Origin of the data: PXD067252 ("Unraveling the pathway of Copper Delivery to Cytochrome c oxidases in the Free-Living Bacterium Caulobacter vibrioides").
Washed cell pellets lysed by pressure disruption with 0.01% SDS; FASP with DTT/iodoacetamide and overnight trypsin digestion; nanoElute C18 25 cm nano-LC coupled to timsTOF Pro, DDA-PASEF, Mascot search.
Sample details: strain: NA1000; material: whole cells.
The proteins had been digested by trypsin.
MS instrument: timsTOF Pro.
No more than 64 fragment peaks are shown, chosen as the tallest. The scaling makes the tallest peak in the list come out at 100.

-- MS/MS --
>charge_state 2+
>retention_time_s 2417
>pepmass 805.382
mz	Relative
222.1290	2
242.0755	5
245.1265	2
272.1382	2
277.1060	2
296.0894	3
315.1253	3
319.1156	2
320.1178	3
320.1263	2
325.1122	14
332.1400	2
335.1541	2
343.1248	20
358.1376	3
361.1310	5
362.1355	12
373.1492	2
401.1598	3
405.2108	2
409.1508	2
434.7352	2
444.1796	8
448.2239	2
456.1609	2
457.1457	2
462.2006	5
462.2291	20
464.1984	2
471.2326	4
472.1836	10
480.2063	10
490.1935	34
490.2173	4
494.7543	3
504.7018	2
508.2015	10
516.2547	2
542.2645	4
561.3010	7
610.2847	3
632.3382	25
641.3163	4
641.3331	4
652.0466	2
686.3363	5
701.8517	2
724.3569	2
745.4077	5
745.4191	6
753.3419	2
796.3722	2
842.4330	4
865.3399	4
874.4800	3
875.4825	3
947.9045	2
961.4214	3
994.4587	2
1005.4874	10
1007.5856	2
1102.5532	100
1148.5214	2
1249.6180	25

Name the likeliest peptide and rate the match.
DGSTFPMELAVGETR [0.99]

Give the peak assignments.
242.0755 = b3-H2O+; 245.1265 = internal-FP; 343.1248 = b4-H2O+; 361.1310 = b4+; 405.2108 = y3+; 462.2291 = y4+; 480.2063 = a5+; 490.1935 = b5-H2O+; 508.2015 = b5+; 542.2645 = internal-PMELA; 561.3010 = y5+; 632.3382 = y6+; 641.3331 = internal-PMELAV; 745.4191 = y7+; 796.3722 = p-H2O++; 865.3399 = b8+; 874.4800 = y8+; 875.4825 = y8+ isotope; 1005.4874 = y9+; 1102.5532 = y10+; 1148.5214 = b11+; 1249.6180 = y11+

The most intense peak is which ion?
You are looking at y10+ at m/z 1102.5532, which corresponds to the last 10 residues (PMELAVGETR), charge 1+.

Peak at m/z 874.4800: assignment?
The m/z 874.4800 peak is y8+, meaning the last 8 residues (ELAVGETR), charge 1+.